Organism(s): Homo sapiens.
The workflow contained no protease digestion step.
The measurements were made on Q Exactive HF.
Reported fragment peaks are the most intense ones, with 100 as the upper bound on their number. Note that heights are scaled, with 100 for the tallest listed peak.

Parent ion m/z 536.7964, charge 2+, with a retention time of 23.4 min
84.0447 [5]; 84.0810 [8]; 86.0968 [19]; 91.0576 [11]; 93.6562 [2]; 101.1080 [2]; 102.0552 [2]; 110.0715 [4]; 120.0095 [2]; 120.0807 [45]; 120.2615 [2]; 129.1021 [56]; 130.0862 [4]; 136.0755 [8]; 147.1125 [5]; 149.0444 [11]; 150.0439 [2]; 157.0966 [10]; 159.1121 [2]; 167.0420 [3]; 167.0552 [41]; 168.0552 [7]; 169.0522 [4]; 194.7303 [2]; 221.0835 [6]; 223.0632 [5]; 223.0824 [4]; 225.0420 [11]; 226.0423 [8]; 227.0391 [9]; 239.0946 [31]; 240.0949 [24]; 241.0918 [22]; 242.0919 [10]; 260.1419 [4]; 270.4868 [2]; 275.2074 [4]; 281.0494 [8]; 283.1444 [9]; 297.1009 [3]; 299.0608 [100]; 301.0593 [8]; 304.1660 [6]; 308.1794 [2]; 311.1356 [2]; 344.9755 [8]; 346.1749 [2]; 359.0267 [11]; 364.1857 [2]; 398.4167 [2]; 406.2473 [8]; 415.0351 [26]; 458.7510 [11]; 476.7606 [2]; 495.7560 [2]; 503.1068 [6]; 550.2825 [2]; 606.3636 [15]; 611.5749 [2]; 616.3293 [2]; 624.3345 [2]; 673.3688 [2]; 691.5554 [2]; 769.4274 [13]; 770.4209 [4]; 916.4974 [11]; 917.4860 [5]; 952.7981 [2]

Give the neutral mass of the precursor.
Using (m/z − 1.00728) × 2, the mass is 1071.578 Da.

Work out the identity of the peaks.
y1 at 147.11 | y2 at 275.21 | y3 at 406.25 | y5 at 606.36 | y6 at 769.43 | y7 at 916.50 | y7^2+ at 458.75 | b2 at 157.10 | b3 at 304.17 | y1-NH3 at 130.09 | a2 at 129.10 | internal YSI-H2O at 346.17 | internal YSI at 364.19 | Imm-K-NH3 at 84.08 | Imm-L/I at 86.10 | Imm-K at 101.11 | Imm-F at 120.08 | Imm-Y at 136.08

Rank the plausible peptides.
GVFYSIMKK
Reliability: 99%